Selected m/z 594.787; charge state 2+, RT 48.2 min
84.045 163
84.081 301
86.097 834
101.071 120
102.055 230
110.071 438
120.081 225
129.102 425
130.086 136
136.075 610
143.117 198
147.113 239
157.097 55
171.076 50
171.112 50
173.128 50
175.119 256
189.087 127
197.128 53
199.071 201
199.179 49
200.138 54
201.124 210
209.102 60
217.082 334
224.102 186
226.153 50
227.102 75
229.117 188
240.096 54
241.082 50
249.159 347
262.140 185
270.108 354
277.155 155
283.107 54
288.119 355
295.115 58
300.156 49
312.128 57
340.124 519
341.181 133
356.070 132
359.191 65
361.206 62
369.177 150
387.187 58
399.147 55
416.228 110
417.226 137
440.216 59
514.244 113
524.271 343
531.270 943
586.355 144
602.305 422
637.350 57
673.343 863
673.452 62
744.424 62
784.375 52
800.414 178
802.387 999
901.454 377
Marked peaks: 175.12 y1 +R | 531.27 y5 | 602.31 y6 +A | 673.34 y7 +A | 802.39 y8 +E | 901.45 y9 +V | 217.08 b2 +ES | 288.12 b3 +A | 387.19 b4 +V | 514.24 y5-NH3 | 784.38 y8-H2O | 199.07 b2-H2O | 270.11 b3-H2O | 369.18 b4-H2O | 102.06 a1 | 189.09 a2 | 359.19 a4 | 143.12 internal-AV-CO | 171.11 internal-AV | 201.12 internal-VE-CO | 229.12 internal-VE | 300.16 internal-AVE | 84.05 imm E-H2O
Shortlist: {"ESAVEAAPAMGR": 0.99}
PTMs: none
Elemental formula: C48H81N15O18S
Calculated monoisotopic mass: 1187.5605 Da
Protein match: Semaphorin-3B (Sema3b, Q62177)
Organism: Mus musculus
Residues whose order the peaks leave open: E1-S2, P8-G11

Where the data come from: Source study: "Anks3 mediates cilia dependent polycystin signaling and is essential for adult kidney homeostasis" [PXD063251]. Source organism: Mus musculus. Enzyme: trypsin. The spectra were recorded on Q Exactive Plus.